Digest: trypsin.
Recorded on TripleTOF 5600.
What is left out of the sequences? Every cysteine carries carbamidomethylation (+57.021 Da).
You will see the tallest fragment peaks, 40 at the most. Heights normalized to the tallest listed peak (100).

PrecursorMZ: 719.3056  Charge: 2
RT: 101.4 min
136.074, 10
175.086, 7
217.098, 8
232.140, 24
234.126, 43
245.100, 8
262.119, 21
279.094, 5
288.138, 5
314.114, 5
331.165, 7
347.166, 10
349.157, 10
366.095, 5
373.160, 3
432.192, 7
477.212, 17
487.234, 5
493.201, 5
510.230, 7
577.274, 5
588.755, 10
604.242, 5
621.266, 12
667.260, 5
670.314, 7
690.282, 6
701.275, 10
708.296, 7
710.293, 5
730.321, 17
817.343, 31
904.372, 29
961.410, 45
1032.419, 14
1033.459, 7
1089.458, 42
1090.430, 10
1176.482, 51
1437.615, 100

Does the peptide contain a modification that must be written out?
No, none.

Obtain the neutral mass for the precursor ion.
Result 1436.597 Da; calc: (m/z − 1.00728) × 2.

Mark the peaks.
136.074 Y immonium; 232.140 y2; 234.126 a2; 262.119 b2; 347.166 y3; 349.157 b3; 477.212 b5; 493.201 y4-NH3; 510.230 y4; 588.755 y12²⁺; 604.242 b7-NH3; 621.266 b7; 690.282 b8-H2O; 708.296 b8; 710.293 parent-H2O²⁺; 730.321 y6; 817.343 y7; 904.372 y8; 961.410 y9; 1032.419 y10; 1089.458 y11; 1176.482 y12

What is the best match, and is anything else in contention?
{"NFSGAGSSGYYDGR": "99%"}

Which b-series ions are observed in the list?
b2, b3, b5, b7 and b8.

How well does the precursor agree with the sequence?
theoretical_mz=719.3051; error=+0.7 ppm.